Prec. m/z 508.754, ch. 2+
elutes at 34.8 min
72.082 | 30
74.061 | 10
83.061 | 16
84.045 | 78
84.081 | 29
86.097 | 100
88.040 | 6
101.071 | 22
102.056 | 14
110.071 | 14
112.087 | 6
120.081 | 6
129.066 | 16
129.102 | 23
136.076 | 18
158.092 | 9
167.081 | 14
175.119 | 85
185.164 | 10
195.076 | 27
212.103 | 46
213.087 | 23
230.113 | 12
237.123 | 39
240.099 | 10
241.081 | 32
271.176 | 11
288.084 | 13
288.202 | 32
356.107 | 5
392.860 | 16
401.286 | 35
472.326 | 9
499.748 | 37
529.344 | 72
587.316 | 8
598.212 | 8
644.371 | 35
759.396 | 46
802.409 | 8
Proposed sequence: QEDDGALLR, probability 99%
Formula: C41H69N13O17 | Bond coverage: 7 of 8 | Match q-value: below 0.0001 | Precursor neutral mass: 1015.493 Da
Peaks accounted for: 175.119 [y1], 288.202 [y2], 401.286 [y3], 472.326 [y4], 529.344 [y5], 644.371 [y6], 759.396 [y7], 158.092 [y1-NH3], 271.176 [y2-NH3], 240.099 [b2-H2O], 241.081 [b2-NH3], 356.107 [b3-NH3], 598.212 [b6-H2O], 101.071 [a1], 230.113 [a2], 499.748 [precursor-H2O++], 129.066 [internal-GA], 288.084 [internal-DDG], 84.045 [Imm-E-H2O], 86.097 [Imm-L/I], 88.040 [Imm-D], 102.056 [Imm-E], 112.087 [Imm-R-NH3]

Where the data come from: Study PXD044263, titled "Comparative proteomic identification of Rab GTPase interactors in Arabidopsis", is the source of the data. This sample is of Arabidopsis thaliana origin. The study sought candidate interactors of post-Golgi Rab GTPases in Arabidopsis roots. GFP-tagged RAB-A5c, RAB-A2a and RAB-G3f were pulled down with anti-GFP beads from crosslinked microsomes, with untagged wild-type Col-0 plants as control, about three replicates per line. Interactor lists were ranked by comparing the proteomes. Experimental condition: strain: Col-0; material: roots; treatment: naphthyl acetic acid; dose: 5 µM; time: 3 days after treatment (17 days growth); medium: 0.3x Murashige and Skoog, 1% sucrose, liquid; extract: anti-GFP co-immunoprecipitation of crosslinked microsomes. Digestion was done with trypsin. Instrument of acquisition: Q Exactive.